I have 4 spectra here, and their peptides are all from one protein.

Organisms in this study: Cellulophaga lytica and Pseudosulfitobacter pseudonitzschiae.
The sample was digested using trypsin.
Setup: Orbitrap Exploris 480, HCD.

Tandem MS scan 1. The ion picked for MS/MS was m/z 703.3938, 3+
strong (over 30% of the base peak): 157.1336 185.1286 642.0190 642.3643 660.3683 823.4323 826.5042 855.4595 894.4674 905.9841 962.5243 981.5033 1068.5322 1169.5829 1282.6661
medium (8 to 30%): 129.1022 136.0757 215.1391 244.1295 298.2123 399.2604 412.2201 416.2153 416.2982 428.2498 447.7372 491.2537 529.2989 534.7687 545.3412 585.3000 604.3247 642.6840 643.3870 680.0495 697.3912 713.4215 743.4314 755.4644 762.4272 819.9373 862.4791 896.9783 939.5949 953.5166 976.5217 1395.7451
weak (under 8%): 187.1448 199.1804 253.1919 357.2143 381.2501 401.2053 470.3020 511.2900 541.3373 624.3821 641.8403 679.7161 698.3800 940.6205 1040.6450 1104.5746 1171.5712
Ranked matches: {"ALLTADKIITSSAYDELRK": "near certain, 99%"}
Peak identities:
129.10: y1-H2O
136.08: immonium Y
157.13: a2
185.13: b2
187.14: internal LT-CO
215.14: internal LT
244.13: internal DK
298.21: b3
357.21: b7(2+)
381.25: b4-H2O
399.26: b4
401.21: internal LTAD
412.22: y6(2+)
416.22: internal TADK
416.30: y3
428.25: internal ADKI
447.74: y7(2+)
470.30: b5
491.25: y8(2+)
534.77: y9(2+)
545.34: y4
585.30: y10(2+)
604.32: y16(3+)
641.84: y11(2+)
642.02: y17(3+)
642.36: y5-H2O
660.37: y5
679.72: y18(3+)
680.05: y18(3+) M+1
697.39: precursor-H2O(3+)
698.38: y12(2+)
713.42: b7
762.43: y13(2+)
819.94: y14(2+)
823.43: y6
826.50: b8
855.46: y15(2+)
894.47: y7
896.98: y16-H2O(2+)
905.98: y16(2+)
939.59: b9
953.52: y17-H2O(2+)
962.52: y17(2+)
981.50: y8
1040.65: b10
1068.53: y9
1169.58: y10
1282.67: y11
1395.75: y12

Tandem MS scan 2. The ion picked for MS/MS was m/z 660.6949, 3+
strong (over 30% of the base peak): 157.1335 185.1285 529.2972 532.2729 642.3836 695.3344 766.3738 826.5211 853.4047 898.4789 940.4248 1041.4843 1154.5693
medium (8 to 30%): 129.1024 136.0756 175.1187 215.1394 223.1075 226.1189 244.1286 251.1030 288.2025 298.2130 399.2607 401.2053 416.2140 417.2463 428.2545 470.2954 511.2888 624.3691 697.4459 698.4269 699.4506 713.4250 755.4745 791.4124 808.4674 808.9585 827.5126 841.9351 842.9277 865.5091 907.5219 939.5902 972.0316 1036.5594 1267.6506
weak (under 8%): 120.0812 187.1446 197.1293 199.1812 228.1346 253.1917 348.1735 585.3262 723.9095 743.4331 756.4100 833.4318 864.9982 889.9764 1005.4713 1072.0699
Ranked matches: {"ALLTADKIITSSAYDELR": "near certain, 99%"}
Peak identities:
136.08: immonium Y
157.13: a2
175.12: y1
185.13: b2
187.14: internal LT-CO
197.13: internal LT-H2O
215.14: internal LT
244.13: internal DK
288.20: y2
298.21: b3
348.17: y5(2+)
399.26: b4
401.21: internal LTAD
416.21: internal TADK
417.25: y3
470.30: b5
532.27: y4
585.33: b6
695.33: y5
713.43: b7
766.37: y6
791.41: y14(2+)
833.43: y15-NH3(2+)
841.94: y15(2+)
853.40: y7
889.98: y16-NH3(2+)
898.48: y16(2+)
939.59: b9
940.42: y8
1041.48: y9
1154.57: y10
1267.65: y11

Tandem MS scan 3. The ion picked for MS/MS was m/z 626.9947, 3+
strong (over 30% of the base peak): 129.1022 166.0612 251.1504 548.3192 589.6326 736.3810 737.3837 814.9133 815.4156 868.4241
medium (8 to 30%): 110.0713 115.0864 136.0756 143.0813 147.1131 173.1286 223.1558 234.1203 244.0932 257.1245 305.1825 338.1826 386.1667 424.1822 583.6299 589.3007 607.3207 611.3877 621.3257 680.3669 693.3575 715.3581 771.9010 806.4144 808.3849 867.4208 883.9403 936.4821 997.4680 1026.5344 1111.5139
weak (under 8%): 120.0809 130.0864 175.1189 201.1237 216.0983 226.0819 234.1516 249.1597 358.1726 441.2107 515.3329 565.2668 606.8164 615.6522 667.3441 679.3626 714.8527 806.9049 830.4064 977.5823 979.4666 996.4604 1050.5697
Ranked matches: {"IHSITDYLKDKMEASK": "near certain, 99%"}
Peak identities:
110.07: immonium H
129.10: y1-H2O
130.09: y1-NH3
136.08: immonium Y
147.11: y1
223.16: a2
251.15: b2
305.18: y3
338.18: b3
565.27: y5
589.30: y15(3+)
606.82: y10(2+)
621.33: precursor-NH3(3+)
667.34: b6
693.36: y6
714.85: y12(2+)
808.38: y7
814.91: y14(2+)
830.41: b7
936.48: y8

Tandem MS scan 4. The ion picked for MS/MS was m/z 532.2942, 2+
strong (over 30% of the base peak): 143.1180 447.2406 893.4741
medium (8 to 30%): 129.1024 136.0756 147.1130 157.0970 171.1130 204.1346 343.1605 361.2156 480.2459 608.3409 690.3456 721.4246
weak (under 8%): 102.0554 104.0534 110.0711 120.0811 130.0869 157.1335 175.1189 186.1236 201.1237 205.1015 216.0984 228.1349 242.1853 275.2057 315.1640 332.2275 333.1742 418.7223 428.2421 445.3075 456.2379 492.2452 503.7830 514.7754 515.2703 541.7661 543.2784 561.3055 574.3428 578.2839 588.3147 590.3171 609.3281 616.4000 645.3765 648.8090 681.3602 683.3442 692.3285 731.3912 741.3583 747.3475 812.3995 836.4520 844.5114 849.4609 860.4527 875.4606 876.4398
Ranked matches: {"GIGDIKFEGK": "near certain, 99%"}
Peak identities:
102.06: immonium E
120.08: immonium F
129.10: y1-H2O
130.09: y1-NH3
143.12: a2
147.11: y1
171.11: b2
186.12: y2-H2O
204.13: y2
228.13: b3
242.19: internal IK
315.16: y3-H2O
333.17: y3
343.16: b4
361.22: y6(2+)
447.24: y8(2+)
480.25: y4
503.78: y9(2+)
608.34: y5
721.42: y6
836.45: y7
860.45: b8
875.46: y8-H2O
876.44: y8-NH3
893.47: y8

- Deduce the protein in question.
  Xylose isomerase (xylA, F0RDG8, Cellulophaga lytica).

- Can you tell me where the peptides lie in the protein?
  GIGDIKFEGK (12-21), IHSITDYLKDKMEASK (124-139), ALLTADKIITSSAYDELR (371-388), ALLTADKIITSSAYDELRK (371-389).

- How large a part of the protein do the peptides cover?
  45 of its 441 residues (10%).